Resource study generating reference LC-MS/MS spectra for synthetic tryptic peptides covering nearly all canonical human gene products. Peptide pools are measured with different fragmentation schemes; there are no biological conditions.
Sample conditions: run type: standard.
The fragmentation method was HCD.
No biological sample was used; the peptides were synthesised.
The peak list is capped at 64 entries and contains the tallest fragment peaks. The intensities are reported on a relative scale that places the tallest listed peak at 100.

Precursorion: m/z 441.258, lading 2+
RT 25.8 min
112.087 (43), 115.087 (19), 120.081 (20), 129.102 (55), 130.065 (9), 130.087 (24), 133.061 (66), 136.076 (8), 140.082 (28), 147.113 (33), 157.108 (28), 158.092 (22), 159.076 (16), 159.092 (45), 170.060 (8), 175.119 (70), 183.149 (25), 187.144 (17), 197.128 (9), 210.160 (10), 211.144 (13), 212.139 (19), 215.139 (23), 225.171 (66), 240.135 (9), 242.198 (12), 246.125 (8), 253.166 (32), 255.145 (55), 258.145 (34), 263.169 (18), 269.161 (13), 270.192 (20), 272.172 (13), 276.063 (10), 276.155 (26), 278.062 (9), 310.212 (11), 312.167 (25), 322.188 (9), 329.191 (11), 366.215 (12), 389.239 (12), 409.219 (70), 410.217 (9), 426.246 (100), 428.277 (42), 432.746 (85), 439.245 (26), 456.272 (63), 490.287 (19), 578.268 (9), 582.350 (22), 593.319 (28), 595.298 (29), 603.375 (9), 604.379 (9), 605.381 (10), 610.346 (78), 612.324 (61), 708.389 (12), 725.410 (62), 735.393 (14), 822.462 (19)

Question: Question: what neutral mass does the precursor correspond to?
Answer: The value is 880.501 Da, the product of (m/z − 1.00728) and 2.

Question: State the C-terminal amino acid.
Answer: Arginine, symbol R.

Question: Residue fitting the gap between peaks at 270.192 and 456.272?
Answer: Delta = 186.080; match: tryptophan (W) (residue mass 186.079).

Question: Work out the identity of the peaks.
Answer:
175.119: y1
272.172: y2
329.191: y3
426.246: y4
612.324: y5
725.410: y6
270.192: b2
456.272: b3
610.346: b5
157.108: y1-H2O
158.092: y1-NH3
255.145: y2-NH3
312.167: y3-NH3
409.219: y4-NH3
595.298: y5-NH3
708.389: y6-NH3
253.166: b2-NH3
439.245: b3-NH3
593.319: b5-NH3
242.198: a2
428.277: a3
582.350: a5
432.746: precursor-NH3++
112.087: Imm-R-NH3
159.092: Imm-W

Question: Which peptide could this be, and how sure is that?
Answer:
- RLWPGPR | 0.99

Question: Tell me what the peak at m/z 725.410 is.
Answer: It is y6 at m/z 725.410: the last 6 residues (LWPGPR), charge 1+.

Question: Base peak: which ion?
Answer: You are looking at y4 at m/z 426.246, which corresponds to the last 4 residues (PGPR), charge 1+.

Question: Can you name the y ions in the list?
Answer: y1, y2, y3, y4, y5 and y6.

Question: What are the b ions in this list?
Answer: b2, b3 and b5.